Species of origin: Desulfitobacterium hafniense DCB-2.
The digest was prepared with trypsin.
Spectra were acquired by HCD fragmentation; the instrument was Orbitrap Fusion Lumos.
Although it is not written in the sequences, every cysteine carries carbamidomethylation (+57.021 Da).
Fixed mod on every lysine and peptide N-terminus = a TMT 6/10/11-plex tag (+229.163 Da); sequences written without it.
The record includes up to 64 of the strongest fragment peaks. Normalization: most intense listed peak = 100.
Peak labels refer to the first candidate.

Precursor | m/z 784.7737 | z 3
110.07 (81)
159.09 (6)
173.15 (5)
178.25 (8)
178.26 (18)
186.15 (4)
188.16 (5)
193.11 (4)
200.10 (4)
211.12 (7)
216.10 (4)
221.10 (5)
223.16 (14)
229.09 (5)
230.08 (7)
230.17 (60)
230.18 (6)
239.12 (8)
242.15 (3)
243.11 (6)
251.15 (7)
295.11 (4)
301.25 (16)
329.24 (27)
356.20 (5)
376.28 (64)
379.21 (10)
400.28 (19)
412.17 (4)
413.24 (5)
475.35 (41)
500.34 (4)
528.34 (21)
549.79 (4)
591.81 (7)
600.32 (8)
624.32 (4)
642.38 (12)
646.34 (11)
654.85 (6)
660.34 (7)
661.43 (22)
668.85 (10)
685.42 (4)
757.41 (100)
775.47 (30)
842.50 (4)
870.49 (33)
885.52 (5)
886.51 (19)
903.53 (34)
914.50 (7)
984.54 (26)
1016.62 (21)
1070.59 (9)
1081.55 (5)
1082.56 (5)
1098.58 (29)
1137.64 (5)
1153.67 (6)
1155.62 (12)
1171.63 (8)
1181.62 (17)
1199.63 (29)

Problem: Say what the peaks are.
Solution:
  110.07 imm H
  159.09 imm W
  200.10 internal AQ
  211.12 internal TH-CO
  216.10 internal NT
  221.10 internal TH-H2O
  223.16 internal HI-CO
  229.09 internal NN
  230.08 internal ND
  230.17 intact tag
  239.12 internal TH
  242.15 internal IQ
  243.11 internal QN
  251.15 internal HI
  301.25 a1
  329.24 b1
  356.20 internal IQN
  376.28 y1
  379.21 internal HIQ
  400.28 b2
  475.35 y2
  500.34 a3
  528.34 b3
  642.38 b4
  660.34 b10-NH3++
  661.43 y3
  668.85 b10++
  757.41 b5
  775.47 y4
  842.50 a6
  870.49 b6
  886.51 y5-NH3
  903.53 y5
  984.54 b7
  1016.62 y6
  1070.59 a8
  1081.55 b8-NH3
  1082.56 b8-NH3 M+1
  1098.58 b8
  1153.67 y7
  1171.63 a9
  1181.62 b9-H2O
  1199.63 b9

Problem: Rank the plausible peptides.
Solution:
  VAQNDINNTHIQNWVK | 99%

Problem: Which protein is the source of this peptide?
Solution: DUF1836 domain-containing protein (Dhaf_2901, B8FYK1), residues 41 to 56.